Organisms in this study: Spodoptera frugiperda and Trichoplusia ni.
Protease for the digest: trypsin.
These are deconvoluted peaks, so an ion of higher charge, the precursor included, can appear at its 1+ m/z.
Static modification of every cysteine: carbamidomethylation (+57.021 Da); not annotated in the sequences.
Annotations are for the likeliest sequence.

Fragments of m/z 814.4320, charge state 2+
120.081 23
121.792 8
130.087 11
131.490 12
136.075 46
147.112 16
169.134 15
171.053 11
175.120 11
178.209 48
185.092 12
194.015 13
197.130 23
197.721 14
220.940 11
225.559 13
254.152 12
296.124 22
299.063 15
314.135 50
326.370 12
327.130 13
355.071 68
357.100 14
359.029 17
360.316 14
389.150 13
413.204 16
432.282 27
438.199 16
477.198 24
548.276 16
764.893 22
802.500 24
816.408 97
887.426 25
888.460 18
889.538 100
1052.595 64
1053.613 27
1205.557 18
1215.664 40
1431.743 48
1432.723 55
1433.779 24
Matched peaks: 147.112 is y1 +K, 432.282 is y4 +TAL, 802.500 is y8, 889.538 is y9 +S, 1052.595 is y10 +Y, 1215.664 is y11 +Y, 1431.743 is y13 +SE, 764.893 is y14++ +P, 197.130 is b2 +VP, 413.204 is b4 +SE, 130.087 is y1-NH3, 169.134 is a2, 296.124 is internal PSE-H2O, 314.135 is internal PSE, 477.198 is internal PSEY, 136.075 is Imm-Y
Best candidate: VPSEYYSSALVTALK (prob. 0.99)
Mods: none
Molecular formula: C75H118N16O24
Monoisotopic mass: 1626.8505 Da
Explained intensity: 46%
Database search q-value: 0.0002
Taxon: Trichoplusia ni
Measured neutral mass: 1626.849 Da
Residues the ladder does not order: S3-E4, S8-V11, T12-L14